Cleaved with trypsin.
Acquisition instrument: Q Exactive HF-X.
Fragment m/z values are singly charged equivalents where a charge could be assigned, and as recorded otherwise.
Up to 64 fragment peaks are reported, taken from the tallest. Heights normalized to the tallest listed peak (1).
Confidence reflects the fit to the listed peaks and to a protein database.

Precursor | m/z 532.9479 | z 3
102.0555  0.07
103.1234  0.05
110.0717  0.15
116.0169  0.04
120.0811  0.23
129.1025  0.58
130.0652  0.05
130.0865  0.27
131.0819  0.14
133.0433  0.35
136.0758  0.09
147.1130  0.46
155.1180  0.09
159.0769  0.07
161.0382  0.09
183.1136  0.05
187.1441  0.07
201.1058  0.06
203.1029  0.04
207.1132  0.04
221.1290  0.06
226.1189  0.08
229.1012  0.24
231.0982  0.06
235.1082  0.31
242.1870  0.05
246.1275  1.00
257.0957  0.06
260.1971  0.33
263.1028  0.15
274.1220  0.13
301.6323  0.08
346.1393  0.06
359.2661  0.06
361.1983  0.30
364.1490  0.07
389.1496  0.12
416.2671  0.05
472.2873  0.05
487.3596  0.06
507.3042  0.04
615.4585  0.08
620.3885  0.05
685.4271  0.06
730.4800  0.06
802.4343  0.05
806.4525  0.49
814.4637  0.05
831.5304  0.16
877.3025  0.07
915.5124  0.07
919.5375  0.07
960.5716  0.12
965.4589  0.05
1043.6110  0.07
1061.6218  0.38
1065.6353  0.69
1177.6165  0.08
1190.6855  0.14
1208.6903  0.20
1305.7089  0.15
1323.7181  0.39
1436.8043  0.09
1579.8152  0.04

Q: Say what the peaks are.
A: y1 (147.1130) | y2 (260.1971) | y3 (359.2661) | y4 (487.3596) | y5 (615.4585) | y6 (730.4800) | y7 (831.5304) | y7++ (416.2671) | y8 (960.5716) | y9 (1061.6218) | y10 (1208.6903) | y11 (1323.7181) | y12 (1436.8043) | b2 (274.1220) | b3 (389.1496) | y1-H2O (129.1025) | y1-NH3 (130.0865) | y2-H2O (242.1870) | y9-H2O (1043.6110) | y10-H2O (1190.6855) | y11-H2O (1305.7089) | a1 (133.0433) | a2 (246.1275) | int TE-CO (203.1029) | int TE (231.0982) | int DF-CO (235.1082) | int DF (263.1028) | int DFT-H2O (346.1393) | int DFT (364.1490) | immonium E (102.0555) | immonium F (120.0811)

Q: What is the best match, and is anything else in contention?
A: C[Carbamidomethyl]LDFTETDKKVIK 0.99

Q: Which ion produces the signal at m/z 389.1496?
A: The peak at m/z 389.1496 is b3: the first 3 residues (CLD), charge 1+.

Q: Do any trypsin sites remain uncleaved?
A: Yes: after K9 and K10 (2 in all).

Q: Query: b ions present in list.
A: b2 and b3.